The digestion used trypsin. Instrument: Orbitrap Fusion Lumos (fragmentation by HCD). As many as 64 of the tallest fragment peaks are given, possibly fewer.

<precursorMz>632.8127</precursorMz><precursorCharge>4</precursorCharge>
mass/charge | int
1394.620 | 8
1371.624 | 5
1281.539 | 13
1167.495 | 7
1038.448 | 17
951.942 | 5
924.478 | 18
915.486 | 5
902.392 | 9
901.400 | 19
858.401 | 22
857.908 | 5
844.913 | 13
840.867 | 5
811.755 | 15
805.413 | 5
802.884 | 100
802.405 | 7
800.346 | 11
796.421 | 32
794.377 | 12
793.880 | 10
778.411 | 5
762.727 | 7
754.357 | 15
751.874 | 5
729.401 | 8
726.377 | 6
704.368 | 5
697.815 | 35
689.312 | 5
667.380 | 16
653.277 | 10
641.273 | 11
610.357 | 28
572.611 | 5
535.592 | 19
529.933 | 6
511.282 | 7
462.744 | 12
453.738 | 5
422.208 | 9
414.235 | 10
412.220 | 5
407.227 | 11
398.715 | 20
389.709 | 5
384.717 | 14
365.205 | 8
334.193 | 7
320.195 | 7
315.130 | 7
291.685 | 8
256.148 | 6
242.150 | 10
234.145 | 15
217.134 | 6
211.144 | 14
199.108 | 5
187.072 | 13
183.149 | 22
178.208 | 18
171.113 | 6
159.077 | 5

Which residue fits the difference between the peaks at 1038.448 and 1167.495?
Measured gap 129.047 versus residue mass 129.043: a match to glutamate (E).

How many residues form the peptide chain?
Residue count: 23.

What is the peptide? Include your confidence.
{"TPKSPVGEQPILNEHTFC[+57.0215]AGMSK": "almost certain"}

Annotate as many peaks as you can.
234.145 (y(2)); 422.208 (y(4)); 653.277 (y(6)); 800.346 (y(7)); 901.400 (y(8)); 1038.448 (y(9)); 1167.495 (y(10)); 1281.539 (y(11)); 641.273 (y(11) 2+); 1394.620 (y(12)); 697.815 (y(12) 2+); 754.357 (y(13) 2+); 802.884 (y(14) 2+); 535.592 (y(14) 3+); 199.108 (b(2)); 414.235 (b(4)); 256.148 (b(5) 2+); 610.357 (b(6)); 667.380 (b(7)); 334.193 (b(7) 2+); 796.421 (b(8)); 398.715 (b(8) 2+); 924.478 (b(9)); 462.744 (b(9) 2+); 793.880 (y(14)-H2O 2+); 794.377 (y(14)-NH3 2+); 857.908 (y(15)-H2O 2+); 858.401 (y(15)-NH3 2+); 778.411 (b(8)-H2O); 389.709 (b(8)-H2O 2+); 453.738 (b(9)-H2O 2+); 171.113 (a(2)); 159.077 (internal GE-CO); 183.149 (internal PI-CO); 187.072 (internal GE); 211.144 (internal PI); 315.130 (internal GEQ)